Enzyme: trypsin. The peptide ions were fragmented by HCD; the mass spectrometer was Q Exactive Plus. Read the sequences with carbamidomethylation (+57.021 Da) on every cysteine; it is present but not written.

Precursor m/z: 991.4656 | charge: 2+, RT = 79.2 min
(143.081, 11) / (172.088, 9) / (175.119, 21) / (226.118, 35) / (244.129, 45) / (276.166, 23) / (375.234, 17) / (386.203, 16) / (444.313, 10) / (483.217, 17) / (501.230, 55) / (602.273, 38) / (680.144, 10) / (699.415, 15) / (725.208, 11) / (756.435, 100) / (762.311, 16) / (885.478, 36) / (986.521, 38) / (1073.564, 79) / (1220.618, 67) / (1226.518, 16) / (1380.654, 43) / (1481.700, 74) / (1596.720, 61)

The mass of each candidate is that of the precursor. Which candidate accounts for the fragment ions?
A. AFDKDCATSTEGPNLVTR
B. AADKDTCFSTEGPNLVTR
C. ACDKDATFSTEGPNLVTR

It's B: AADKDTCFSTEGPNLVTR.

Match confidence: secure, 99%
Fragment assignments: 756.435 is y7 | 1073.564 is y10 | 1481.700 is y13 | 1220.618 is y11 | 1596.720 is y14 | 501.230 is b5 | 244.129 is DK internal | 1380.654 is y12 | 602.273 is b6 | 986.521 is y9 | 885.478 is y8 | 276.166 is y2 | 175.119 is y1 | 483.217 is b5-H2O | 375.234 is y3 | 386.203 is b4 | 762.311 is b7 | 699.415 is y6 | 143.081 is b2